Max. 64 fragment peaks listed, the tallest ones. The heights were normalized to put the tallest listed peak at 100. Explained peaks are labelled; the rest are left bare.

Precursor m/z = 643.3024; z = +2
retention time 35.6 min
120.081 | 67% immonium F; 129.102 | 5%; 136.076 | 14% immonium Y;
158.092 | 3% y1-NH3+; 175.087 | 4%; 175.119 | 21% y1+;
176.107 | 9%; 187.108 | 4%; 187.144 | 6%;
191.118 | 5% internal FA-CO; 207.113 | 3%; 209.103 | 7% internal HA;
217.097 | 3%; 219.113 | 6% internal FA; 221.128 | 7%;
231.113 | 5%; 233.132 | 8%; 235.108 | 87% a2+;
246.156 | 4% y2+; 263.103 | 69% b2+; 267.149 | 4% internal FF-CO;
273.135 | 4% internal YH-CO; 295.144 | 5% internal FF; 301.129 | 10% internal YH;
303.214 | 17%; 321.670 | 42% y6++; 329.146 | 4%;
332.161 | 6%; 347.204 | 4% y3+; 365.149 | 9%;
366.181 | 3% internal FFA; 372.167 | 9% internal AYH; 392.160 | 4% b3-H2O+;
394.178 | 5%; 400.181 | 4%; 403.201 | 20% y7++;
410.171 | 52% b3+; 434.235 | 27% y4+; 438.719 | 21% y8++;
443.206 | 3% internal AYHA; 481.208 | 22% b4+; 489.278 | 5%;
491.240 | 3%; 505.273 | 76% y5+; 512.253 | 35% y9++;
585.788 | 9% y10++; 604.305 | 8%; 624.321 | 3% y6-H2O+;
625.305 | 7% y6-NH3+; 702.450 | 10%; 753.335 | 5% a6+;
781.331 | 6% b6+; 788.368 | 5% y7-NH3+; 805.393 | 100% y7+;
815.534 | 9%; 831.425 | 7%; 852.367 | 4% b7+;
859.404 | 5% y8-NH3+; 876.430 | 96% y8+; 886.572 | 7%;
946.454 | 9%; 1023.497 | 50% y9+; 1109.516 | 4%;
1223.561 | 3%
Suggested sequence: DFFAYHASTAR
Match confidence: very strong, 99%
Lower-ranked matches: none
PTMs: none | Chemical formula: C59H80N16O17 | Calculated mass: 1284.5887 Da | Explained intensity: 85% | Backbone bonds with an ion: 10 of 10 | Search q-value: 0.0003 | Neutral mass: 1284.590 Da

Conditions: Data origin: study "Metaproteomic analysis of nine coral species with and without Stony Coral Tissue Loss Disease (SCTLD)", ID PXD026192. Conditions of this sample: organism: Dichocoenia stokesii; material: coral nubbin (tissue with skeleton). The digest was prepared with trypsin. What were the spectra measured on? Orbitrap Fusion Lumos.